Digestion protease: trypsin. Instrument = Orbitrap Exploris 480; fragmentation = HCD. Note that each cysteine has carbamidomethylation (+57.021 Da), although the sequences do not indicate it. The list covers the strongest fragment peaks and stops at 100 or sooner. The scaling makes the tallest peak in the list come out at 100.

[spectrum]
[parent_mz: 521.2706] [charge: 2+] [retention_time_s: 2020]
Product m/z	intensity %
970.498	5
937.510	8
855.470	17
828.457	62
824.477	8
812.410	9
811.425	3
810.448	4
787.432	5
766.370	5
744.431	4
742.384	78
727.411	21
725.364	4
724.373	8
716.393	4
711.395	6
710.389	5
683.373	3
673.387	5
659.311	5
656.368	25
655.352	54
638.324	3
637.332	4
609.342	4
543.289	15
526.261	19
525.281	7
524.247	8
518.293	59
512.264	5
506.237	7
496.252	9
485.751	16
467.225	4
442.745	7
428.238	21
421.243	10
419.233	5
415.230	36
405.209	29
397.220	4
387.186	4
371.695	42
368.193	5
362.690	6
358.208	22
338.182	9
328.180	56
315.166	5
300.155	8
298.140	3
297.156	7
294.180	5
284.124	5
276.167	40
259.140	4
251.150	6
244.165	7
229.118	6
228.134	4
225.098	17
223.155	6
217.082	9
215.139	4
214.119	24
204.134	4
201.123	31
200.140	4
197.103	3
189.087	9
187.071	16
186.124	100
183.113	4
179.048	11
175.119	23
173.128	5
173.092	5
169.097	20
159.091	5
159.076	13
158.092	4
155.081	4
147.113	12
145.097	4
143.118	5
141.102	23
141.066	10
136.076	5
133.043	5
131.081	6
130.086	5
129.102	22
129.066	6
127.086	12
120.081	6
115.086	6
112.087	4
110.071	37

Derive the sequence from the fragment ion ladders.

The precursor m/z of 521.2706 at charge 2+ translates to a neutral mass of 1040.527 Da.

y series, reading in from the C-terminus, initial value water plus a proton (19.018):
y1 175.119: +156.101 = R
y2 276.167: +101.048 = T
y3 405.209: +129.042 = E
y4 518.293: +113.084 = L/I
y5 655.352: +137.059 = H
y6 742.384: +87.032 = S
y7 855.470: +113.086 = L/I
y8 970.498: +115.028 = D
The gap from the last y ion to the whole peptide (MH+) is 71.04, which corresponds to A

b ions, from the N-terminus, starting at a proton (1.007):
b ion 187.071: +186.064 = a gap that may be W, or A + D, or E + G (this step gives no order)
b ion 300.155: +113.084 = L/I
b ion 387.186: +87.031 = S
b ion 524.247: +137.061 = H
b ion 637.332: +113.085 = L/I
b ion 766.370: +129.038 = E
Taking water and the last b ion from MH+ leaves 257.15 = a gap that may be E + K, or R + T (this step gives no order)

Record: peptide ADLSHIETR, matched; mass 1040.525 Da, calculated. The steps do not tell L from I, so the letters chosen there are not shown by the ladders.

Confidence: 0.99
Ions assigned: 110.071 is Imm-H, 112.087 is Imm-R-NH3, 158.092 is y_1-NH3, 159.076 is a_2, 173.128 is int(LS-CO), 175.119 is y_1, 183.113 is int(LS-H2O), 187.071 is b_2, 197.103 is int(SH-CO), 201.123 is int(LS), 223.155 is int(HI-CO), 225.098 is int(SH), 229.118 is int(DL), 251.150 is int(HI), 259.140 is y_2-NH3, 276.167 is y_2, 300.155 is b_3, 328.180 is y_5 2+, 338.182 is int(LSH), 362.690 is y_6-H2O 2+, 371.695 is y_6 2+, 387.186 is b_4, 405.209 is y_3, 419.233 is y_7-H2O 2+, 428.238 is y_7 2+, 467.225 is int(SHIE), 485.751 is y_8 2+, 496.252 is a_5, 506.237 is b_5-H2O, 512.264 is prec-H2O 2+, 518.293 is y_4, 524.247 is b_5, 637.332 is b_6, 638.324 is y_5-NH3, 655.352 is y_5, 724.373 is y_6-H2O, 725.364 is y_6-NH3, 742.384 is y_6, 766.370 is b_7, 855.470 is y_7, 970.498 is y_8